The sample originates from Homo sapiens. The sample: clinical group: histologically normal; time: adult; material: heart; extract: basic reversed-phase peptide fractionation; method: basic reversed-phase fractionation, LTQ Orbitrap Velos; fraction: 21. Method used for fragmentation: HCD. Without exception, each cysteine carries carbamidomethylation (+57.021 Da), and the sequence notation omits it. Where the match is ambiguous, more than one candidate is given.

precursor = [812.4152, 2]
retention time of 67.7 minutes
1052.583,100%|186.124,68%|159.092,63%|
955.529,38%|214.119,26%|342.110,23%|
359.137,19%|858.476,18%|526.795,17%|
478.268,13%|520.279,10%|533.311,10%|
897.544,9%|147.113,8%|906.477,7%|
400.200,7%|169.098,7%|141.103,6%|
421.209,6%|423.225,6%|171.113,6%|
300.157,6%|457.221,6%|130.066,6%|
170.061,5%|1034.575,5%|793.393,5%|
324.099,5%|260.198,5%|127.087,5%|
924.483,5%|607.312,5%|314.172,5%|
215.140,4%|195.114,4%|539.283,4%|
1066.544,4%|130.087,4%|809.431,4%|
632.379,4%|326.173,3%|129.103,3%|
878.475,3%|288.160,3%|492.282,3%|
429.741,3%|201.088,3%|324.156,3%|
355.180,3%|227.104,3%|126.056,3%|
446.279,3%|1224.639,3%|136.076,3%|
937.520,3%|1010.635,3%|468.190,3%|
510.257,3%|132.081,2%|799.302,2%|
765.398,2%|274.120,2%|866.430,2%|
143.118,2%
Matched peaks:
129.10	y1-H2O
130.09	y1-NH3
147.11	y1
159.09	immonium W
186.12	a2
195.11	int. PP
214.12	b2
227.10	int. PE
260.20	y2
274.12	int. SW
324.16	int. PPE
326.17	int. PEV
359.14	int. WGD
400.20	b3
421.21	int. PPPE
423.23	int. PPEV
429.74	y7²⁺
446.28	y3
457.22	b4
478.27	y8²⁺
510.26	int. PPEVS
520.28	int. PPPEV
526.80	y9²⁺
533.31	y4
607.31	int. PPPEVS
632.38	y5
858.48	y7
937.52	y8-H2O
955.53	y8
1034.58	y9-H2O
1052.58	y9
1224.64	y11
Suggested sequence: NVWGDPPPEVSWLK, secure
Mods: none
Elemental formula: C77H110N18O21
Explained intensity: 76%
Protein match: Myomesin-1 (MYOM1, P52179)
Residues: 1595-1608
Protein's organism: Homo sapiens
Measured neutral mass: 1622.816 Da
Order not fixed by the main ion series: N1-V2, P8-E9